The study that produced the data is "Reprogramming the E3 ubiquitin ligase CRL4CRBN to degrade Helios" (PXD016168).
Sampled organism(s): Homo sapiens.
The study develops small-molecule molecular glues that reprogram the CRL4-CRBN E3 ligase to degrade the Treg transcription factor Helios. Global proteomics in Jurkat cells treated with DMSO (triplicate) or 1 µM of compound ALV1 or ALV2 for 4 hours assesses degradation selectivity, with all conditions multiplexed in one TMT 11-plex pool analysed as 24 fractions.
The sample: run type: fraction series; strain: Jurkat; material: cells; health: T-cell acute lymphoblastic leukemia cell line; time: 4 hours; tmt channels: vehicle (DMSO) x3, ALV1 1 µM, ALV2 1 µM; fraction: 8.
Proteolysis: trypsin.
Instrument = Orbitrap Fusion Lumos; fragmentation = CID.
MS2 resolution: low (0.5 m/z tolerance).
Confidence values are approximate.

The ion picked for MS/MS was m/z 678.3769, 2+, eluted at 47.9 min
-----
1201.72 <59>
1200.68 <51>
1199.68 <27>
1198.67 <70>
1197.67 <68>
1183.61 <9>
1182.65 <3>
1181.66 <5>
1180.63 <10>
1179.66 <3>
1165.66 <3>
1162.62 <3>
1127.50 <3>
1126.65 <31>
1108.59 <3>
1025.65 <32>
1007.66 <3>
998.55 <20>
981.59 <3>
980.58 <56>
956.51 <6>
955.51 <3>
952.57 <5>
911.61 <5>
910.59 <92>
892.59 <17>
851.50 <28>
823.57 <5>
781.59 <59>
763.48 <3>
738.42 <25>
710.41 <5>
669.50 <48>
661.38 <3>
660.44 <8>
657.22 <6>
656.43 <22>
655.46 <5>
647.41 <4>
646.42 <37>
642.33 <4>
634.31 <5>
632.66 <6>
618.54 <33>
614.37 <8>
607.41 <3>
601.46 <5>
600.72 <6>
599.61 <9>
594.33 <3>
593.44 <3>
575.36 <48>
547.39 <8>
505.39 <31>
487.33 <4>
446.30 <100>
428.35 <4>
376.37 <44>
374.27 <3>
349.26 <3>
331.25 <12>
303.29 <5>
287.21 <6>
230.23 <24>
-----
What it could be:
1. [+229.1629]-TDEYLEK[+229.1629]	99%
Formula: C55[13C]8H100N10[15N]2O20
Precursor error: +0.5 ppm
Intensity explained: 55%
Protein match: Sphingomyelin phosphodiesterase 4 (SMPD4, Q9NXE4)
Location: 654-660
Organism: Homo sapiens
Order not shown by the fragments: none
Fragment annotation: 303.29 [a1], 331.25 [b1], 376.37 [y1], 428.35 [b2-H2O], 446.30 [b2], 487.33 [y2-H2O], 505.39 [y2], 547.39 [a3], 575.36 [b3], 601.46 [y3-NH3], 618.54 [y3], 669.50 [prec-H2O^2+], 710.41 [a4], 738.42 [b4], 763.48 [y4-H2O], 781.59 [y4], 823.57 [a5], 851.50 [b5], 892.59 [y5-H2O], 910.59 [y5], 911.61 [y5 isotope], 952.57 [a6], 980.58 [b6], 981.59 [b6 isotope], 1007.66 [y6-H2O], 1025.65 [y6]